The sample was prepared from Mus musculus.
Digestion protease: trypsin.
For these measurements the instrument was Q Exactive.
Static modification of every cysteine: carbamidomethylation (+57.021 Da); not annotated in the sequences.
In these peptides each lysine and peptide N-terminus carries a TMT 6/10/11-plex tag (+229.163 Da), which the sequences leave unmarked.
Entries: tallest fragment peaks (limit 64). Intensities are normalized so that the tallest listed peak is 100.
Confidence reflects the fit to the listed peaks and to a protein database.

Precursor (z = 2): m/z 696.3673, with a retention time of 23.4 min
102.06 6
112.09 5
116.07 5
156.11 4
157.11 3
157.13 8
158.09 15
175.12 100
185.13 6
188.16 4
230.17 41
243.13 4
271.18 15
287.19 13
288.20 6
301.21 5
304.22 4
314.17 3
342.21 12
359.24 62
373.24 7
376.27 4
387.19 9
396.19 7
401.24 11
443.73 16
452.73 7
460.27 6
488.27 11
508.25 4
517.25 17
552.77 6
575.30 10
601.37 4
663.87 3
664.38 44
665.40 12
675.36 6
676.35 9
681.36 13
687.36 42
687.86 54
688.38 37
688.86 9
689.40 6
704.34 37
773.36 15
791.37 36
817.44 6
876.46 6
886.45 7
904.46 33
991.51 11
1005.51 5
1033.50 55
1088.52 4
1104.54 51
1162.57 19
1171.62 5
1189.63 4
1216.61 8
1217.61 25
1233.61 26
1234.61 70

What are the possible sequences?
1) GNSSESIEAIR (confidence 0.99)

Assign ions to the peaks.
175.12 (y1); 359.24 (y3); 1033.50 (b8); 687.86 (precursor-NH3²⁺); 1104.54 (b9); 687.36 (precursor-H2O²⁺); 230.17 (intact tag); 704.34 (b5); 791.37 (b6); 904.46 (b7); 773.36 (b6-H2O); 271.18 (y2-NH3); 158.09 (y1-NH3); 287.19 (b1); 342.21 (y3-NH3); 401.24 (b2); 991.51 (y9); 575.30 (b4); 676.35 (a5); 157.13 (internal AI-CO); 373.24 (a2); 886.45 (b7-H2O); 876.46 (a7); 460.27 (a3); 185.13 (internal AI); 102.06 (imm. E); 817.44 (y7); 288.20 (y2); 1005.51 (a8); 112.09 (imm. R-NH3); 1088.52 (y10-NH3); 601.37 (y5); 243.13 (internal IE); 157.11 (y1-H2O); 314.17 (internal IEA)

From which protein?
Dynamin-like GTPase OPA1, mitochondrial (Opa1, P58281), residues 506 to 516; the same sequence is also encoded elsewhere (other genes: 1).